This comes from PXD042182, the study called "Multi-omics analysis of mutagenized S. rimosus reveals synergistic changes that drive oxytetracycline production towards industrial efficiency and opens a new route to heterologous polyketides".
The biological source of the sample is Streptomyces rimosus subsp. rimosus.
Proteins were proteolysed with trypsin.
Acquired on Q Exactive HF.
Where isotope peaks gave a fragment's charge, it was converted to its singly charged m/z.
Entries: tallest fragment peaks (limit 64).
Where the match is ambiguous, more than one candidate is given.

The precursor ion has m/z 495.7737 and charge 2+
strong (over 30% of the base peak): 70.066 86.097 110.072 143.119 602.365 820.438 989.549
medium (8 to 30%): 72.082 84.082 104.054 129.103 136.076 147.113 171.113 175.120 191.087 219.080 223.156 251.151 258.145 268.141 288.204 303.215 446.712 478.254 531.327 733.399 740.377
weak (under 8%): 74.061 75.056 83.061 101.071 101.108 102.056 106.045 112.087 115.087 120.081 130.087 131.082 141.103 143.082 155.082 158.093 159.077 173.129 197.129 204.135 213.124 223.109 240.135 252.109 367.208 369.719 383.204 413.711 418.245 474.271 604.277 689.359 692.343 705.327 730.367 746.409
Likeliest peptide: GISMAIDRK - 0.99
Formula: C41H75N13O13S; Precursor mass error: +0.0 ppm; Cleavages seen: 7 of 8; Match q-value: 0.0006; Order not shown by the fragments: G1-I2
Ion assignments:
84.082: Imm-K-NH3
86.097: Imm-L/I
101.108: Imm-K
104.054: Imm-M
112.087: Imm-R-NH3
129.103: y1-H2O+
130.087: y1-NH3+
143.119: a2+
147.113: y1+
171.113: b2+
240.135: b3-H2O+
258.145: b3+
303.215: y2+
367.208: y6++
418.245: y3+
531.327: y4+
602.365: y5+
733.399: y6+
820.438: y7+